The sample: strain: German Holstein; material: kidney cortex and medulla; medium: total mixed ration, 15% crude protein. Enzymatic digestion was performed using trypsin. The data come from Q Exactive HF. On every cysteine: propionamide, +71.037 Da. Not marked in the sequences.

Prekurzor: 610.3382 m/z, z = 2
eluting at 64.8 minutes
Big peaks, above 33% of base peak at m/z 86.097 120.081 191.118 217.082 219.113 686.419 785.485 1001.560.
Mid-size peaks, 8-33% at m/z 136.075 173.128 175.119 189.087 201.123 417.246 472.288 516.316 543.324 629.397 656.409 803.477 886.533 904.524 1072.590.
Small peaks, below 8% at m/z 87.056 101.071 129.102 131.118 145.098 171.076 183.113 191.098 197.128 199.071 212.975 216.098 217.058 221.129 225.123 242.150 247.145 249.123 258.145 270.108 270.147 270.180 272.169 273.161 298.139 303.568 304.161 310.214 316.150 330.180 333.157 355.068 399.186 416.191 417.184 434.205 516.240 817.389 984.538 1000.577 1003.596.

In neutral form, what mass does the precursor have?
1218.662 Da, obtained as 2 × (m/z − 1.00728).

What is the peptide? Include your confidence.
* FAN[Deamidated]TVGLVIER: 0.98

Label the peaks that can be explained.
imm(L/I) at 86.097 | imm(F) at 120.081 | internal TV-CO at 173.128 | y1+ at 175.119 | internal TV-H2O at 183.113 | internal N[Deamidated]T-CO at 189.087 | a2+ at 191.118 | internal N[Deamidated]T-H2O at 199.071 | internal TV at 201.123 | internal N[Deamidated]T at 217.082 | b2+ at 219.113 | internal TVG at 258.145 | internal VGL at 270.180 | internal N[Deamidated]TV-H2O at 298.139 | y2+ at 304.161 | internal N[Deamidated]TV at 316.150 | y3+ at 417.246 | b5-H2O+ at 516.240 | y4+ at 516.316 | y5+ at 629.397 | y6+ at 686.419 | y7+ at 785.485 | y8+ at 886.533 | y9-NH3+ at 984.538 | y9+ at 1001.560 | y10+ at 1072.590

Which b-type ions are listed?
b2.